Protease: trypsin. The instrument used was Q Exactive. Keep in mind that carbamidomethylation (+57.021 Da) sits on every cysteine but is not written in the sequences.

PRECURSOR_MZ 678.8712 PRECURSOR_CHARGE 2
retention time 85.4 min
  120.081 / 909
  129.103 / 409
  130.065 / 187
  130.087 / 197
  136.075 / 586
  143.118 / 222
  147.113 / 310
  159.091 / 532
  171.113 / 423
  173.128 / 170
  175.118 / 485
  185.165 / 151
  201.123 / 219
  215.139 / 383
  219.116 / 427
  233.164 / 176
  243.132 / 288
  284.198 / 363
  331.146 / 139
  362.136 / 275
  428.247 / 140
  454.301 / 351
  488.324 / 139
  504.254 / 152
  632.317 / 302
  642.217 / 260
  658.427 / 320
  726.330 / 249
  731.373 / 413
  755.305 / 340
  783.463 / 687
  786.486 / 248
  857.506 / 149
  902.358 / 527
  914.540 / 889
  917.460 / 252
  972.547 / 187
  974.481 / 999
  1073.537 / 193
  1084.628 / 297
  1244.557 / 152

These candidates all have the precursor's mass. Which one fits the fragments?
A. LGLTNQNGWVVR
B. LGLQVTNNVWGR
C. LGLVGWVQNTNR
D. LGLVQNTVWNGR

C.

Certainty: almost certain
Fragment annotation: y(1) = 175.118, y(4) = 504.254, y(5) = 632.317, y(6) = 731.373, y(7) = 917.460, y(8) = 974.481, y(9) = 1073.537, b(2) = 171.113, b(3) = 284.198, a(2) = 143.118, W immonium = 159.091